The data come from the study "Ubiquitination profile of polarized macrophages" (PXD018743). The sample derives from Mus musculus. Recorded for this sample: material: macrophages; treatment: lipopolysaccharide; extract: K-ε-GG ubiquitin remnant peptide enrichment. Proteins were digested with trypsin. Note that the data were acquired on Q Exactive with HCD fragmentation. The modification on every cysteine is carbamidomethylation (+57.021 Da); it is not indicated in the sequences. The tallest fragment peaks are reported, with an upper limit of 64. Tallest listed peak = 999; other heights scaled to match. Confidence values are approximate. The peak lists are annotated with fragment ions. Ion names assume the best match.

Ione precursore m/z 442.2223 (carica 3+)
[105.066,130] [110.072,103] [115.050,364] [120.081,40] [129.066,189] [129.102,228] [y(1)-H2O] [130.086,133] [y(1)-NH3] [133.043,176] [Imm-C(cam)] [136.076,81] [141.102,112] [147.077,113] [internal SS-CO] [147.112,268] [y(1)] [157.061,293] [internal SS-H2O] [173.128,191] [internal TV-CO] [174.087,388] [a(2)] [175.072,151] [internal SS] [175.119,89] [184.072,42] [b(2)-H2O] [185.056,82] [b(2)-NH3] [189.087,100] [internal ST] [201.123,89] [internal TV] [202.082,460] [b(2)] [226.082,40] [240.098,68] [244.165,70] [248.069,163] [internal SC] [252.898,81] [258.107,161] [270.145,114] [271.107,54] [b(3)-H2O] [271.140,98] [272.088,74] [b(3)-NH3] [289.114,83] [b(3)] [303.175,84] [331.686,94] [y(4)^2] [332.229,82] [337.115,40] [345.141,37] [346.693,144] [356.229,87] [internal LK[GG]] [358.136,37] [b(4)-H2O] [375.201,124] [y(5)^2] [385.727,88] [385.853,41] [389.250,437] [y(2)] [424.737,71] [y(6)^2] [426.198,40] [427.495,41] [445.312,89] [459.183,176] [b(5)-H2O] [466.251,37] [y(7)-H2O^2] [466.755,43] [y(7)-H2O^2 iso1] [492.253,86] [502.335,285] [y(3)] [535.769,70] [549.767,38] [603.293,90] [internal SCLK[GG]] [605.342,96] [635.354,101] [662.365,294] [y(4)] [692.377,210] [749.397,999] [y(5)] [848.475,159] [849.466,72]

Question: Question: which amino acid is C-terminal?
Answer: It is lysine (K).

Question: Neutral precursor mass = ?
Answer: That works out to 1323.645 Da: (m/z − 1.00728) × 3.

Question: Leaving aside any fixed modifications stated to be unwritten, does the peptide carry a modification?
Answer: Yes, modified as follows: a diglycine remnant of ubiquitin on K10.

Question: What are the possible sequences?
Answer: NSSSTVSCLK[GG]K (99%)

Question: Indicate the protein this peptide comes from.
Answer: Phospholipid-transporting ATPase ABCA1 (Abca1, P41233), residues 1144 to 1154.

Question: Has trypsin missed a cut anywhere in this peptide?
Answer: There are none.